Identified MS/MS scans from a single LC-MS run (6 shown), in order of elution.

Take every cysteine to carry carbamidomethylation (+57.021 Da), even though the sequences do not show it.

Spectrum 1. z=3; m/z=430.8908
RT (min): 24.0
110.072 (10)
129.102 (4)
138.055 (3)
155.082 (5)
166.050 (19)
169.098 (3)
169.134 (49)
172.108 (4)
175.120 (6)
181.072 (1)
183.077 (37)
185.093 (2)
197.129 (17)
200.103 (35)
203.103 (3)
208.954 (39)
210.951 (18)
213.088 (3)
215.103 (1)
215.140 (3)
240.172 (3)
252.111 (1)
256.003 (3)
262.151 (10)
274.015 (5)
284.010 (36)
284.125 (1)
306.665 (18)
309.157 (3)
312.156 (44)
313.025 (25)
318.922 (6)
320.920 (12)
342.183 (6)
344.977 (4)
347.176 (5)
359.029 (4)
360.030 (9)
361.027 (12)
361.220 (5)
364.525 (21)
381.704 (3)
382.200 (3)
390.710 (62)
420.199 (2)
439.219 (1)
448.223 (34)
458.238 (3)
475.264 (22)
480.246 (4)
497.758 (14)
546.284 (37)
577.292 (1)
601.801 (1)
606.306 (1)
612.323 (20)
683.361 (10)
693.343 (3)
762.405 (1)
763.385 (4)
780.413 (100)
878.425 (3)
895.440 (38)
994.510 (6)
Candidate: AQPVDPAHNVSR, probability 99%
Mods: none; Elemental formula: C54H87N19O18
Peaks accounted for: 780.413 = y7, 390.710 = y7++, 169.134 = internal PV-CO, 312.156 = internal PVD, 895.440 = y8, 546.284 = y10++, 183.077 = b2-NH3, 200.103 = b2, 448.223 = y8++, 475.264 = y4, 364.525 = y10+++, 612.323 = y5, 306.665 = y5++, 197.129 = internal PV, 497.758 = y9++, 683.361 = y6, 262.151 = y2, 110.072 = imm(H), 175.120 = y1, 342.183 = y6++, 994.510 = y9, 361.220 = y3, 763.385 = y7-NH3, 480.246 = internal PVDPA, 172.108 = a2, 213.088 = internal DP, 169.098 = internal PA, 381.704 = y7-H2O++, 382.200 = y7-NH3++, 458.238 = y4-NH3, 185.093 = internal DP-CO, 420.199 = internal PAHN, 215.103 = internal VD, 284.125 = internal DPA, 252.111 = internal HN, 439.219 = y8-H2O++, 601.801 = y11-NH3++, 762.405 = y7-H2O

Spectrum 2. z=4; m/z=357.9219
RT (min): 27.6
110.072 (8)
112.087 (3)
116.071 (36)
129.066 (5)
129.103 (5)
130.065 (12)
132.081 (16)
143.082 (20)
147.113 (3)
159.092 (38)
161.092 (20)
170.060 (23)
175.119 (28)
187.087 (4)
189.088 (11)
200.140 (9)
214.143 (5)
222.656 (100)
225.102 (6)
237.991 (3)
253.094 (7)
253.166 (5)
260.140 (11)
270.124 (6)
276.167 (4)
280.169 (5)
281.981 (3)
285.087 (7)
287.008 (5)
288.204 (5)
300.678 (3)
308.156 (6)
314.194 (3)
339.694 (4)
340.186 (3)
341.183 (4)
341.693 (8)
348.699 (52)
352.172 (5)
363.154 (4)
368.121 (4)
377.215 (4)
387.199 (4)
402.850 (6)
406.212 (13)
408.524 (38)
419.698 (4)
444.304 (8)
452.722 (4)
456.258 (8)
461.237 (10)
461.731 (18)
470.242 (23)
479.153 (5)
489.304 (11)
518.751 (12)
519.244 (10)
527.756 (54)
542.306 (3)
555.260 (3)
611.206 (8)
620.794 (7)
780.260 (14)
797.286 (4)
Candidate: STWDQDHDLRR, probability 99%
Mods: none; Elemental formula: C59H89N21O21
Peaks accounted for: 222.656 = y3++, 527.756 = y8++, 348.699 = y5++, 159.092 = imm(W), 175.119 = y1, 470.242 = y7++, 161.092 = a2, 461.731 = y7-NH3++, 406.212 = y6++, 518.751 = y8-H2O++, 189.088 = b2, 461.237 = y7-H2O++, 519.244 = y8-NH3++, 110.072 = imm(H), 444.304 = y3, 253.094 = internal DH, 620.794 = y9++, 214.143 = y3-NH3++, 280.169 = y4++, 352.172 = y8+++, 339.694 = y5-H2O++, 368.121 = internal DHD, 542.306 = y4-NH3, 340.186 = y5-NH3++, 112.087 = imm(R-NH3), 314.194 = y2-NH3

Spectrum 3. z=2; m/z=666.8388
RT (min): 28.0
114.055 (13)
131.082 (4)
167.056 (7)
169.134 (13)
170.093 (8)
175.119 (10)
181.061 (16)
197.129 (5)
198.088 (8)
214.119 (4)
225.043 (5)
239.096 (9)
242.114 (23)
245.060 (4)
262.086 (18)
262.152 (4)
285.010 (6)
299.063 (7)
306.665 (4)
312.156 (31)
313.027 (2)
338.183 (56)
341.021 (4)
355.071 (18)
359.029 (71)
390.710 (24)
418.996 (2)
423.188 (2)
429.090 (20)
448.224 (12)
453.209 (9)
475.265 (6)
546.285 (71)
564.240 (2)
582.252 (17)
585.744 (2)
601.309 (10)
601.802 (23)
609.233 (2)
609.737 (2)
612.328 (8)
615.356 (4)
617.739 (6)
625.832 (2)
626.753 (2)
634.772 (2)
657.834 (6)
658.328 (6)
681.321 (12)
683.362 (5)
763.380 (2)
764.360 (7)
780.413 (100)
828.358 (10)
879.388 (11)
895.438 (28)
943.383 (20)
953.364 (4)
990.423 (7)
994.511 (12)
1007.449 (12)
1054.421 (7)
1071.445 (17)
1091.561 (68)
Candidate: (ac)-AQPVDPAHNVSR, probability 99%
Mods: acetylation on the N-terminus; Elemental formula: C56H89N19O19
Peaks accounted for: 780.413 = y7, 546.285 = y10++, 1091.561 = y10, 312.156 = internal PVD, 895.438 = y8, 390.710 = y7++, 601.802 = y11-NH3++, 242.114 = b2, 114.055 = b1, 169.134 = internal PV-CO, 448.224 = y8++, 994.511 = y9, 601.309 = y11-H2O++, 175.119 = y1, 612.328 = y5, 658.328 = parent-NH3++, 657.834 = parent-H2O++, 475.265 = y4, 197.129 = internal PV, 683.362 = y6, 262.152 = y2, 214.119 = a2, 763.380 = y7-NH3

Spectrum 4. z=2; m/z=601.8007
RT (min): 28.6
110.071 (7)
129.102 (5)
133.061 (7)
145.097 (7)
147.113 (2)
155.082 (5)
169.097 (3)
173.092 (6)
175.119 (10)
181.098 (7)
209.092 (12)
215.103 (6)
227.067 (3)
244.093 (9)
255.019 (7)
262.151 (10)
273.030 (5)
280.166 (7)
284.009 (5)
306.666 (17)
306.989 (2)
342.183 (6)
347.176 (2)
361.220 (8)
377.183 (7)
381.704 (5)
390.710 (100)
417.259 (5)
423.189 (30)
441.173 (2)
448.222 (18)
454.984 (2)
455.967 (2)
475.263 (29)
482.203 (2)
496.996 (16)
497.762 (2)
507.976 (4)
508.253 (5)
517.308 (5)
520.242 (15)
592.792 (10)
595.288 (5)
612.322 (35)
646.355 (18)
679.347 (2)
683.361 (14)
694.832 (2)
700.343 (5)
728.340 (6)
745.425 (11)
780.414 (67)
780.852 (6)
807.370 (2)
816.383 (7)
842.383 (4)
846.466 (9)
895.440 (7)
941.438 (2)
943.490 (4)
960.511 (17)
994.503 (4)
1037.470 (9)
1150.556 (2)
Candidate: (pyro)-QPVDPAHNVSR, probability 99%
Mods: cyclisation to pyroglutamate on the N-terminus; Elemental formula: C51H79N17O17
Peaks accounted for: 390.710 = y7++, 780.414 = y7, 612.322 = y5, 423.189 = b4, 475.263 = y4, 448.222 = y8++, 306.666 = y5++, 520.242 = b5, 683.361 = y6, 209.092 = b2, 592.792 = parent-H2O++, 175.119 = y1, 262.151 = y2, 361.220 = y3, 280.166 = a3, 895.440 = y8, 181.098 = a2, 110.071 = imm(H), 342.183 = y6++, 215.103 = internal VD, 728.340 = b7, 595.288 = y5-NH3, 700.343 = a7, 381.704 = y7-H2O++, 994.503 = y9, 842.383 = b8, 169.097 = internal PA, 497.762 = y9++, 941.438 = b9

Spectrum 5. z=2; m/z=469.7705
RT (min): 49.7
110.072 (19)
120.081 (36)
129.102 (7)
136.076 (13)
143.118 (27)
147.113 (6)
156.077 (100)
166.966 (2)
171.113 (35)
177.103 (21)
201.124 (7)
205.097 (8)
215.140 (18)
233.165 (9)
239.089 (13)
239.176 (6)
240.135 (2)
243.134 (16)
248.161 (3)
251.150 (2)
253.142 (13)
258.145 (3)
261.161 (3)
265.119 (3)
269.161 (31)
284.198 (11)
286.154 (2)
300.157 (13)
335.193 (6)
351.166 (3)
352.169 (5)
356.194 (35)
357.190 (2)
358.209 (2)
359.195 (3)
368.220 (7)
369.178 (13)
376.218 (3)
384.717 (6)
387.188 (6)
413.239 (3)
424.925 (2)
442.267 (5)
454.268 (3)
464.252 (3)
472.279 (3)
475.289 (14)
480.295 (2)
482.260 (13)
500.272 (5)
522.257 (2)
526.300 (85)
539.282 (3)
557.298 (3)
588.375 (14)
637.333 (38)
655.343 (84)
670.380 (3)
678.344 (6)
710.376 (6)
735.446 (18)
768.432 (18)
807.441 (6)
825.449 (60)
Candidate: LGIEGLSLH, probability 99%
Mods: none; Elemental formula: C42H71N11O13
Peaks accounted for: 156.077 = y1, 526.300 = y5, 655.343 = y6, 825.449 = y8, 637.333 = y6-H2O, 356.194 = y3, 171.113 = b2, 269.161 = y2, 143.118 = a2, 110.072 = imm(H), 215.140 = internal IE-CO, 768.432 = y7, 243.134 = internal IE, 300.157 = internal GIE, 284.198 = b3, 201.124 = internal LS, 807.441 = y8-H2O, 384.717 = y7++, 387.188 = internal EGLS, 258.145 = internal GLS, 670.380 = b7, 413.239 = b4, 240.135 = internal GLS-H2O, 251.150 = y2-H2O

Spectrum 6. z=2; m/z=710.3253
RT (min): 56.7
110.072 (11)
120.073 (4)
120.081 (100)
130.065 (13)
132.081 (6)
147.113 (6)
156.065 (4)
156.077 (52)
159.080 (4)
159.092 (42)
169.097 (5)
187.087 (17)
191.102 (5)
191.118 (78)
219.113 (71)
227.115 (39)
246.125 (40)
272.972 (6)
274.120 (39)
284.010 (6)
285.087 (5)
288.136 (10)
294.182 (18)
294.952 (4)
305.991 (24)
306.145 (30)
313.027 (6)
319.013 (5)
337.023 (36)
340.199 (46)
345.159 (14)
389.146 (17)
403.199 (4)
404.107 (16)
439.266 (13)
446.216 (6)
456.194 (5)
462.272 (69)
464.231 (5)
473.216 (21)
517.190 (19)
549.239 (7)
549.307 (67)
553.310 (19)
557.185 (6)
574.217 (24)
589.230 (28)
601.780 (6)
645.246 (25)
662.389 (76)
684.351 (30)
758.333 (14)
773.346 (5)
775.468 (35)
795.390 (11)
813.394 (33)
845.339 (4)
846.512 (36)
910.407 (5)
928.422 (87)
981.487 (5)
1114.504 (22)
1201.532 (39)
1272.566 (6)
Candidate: FASWDEMNVLAH, probability 99%
Mods: none; Elemental formula: C64H90N16O19S
Peaks accounted for: 120.081 = imm(F), 928.422 = y8, 191.118 = a2, 219.113 = b2, 156.077 = y1, 340.199 = y3, 159.092 = imm(W), 246.125 = internal SW-CO, 227.115 = y2, 274.120 = internal SW, 1201.532 = y10, 813.394 = y7, 306.145 = b3, 684.351 = y6, 1114.504 = y9, 553.310 = y5, 389.146 = internal SWD, 345.159 = internal ASW, 439.266 = y4, 110.072 = imm(H), 795.390 = y7-H2O, 288.136 = b3-H2O, 549.239 = y9-NH3++, 1272.566 = y11, 910.407 = y8-H2O

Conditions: The sample was taken from Homo sapiens. Tandem mass spectra were obtained by HCD.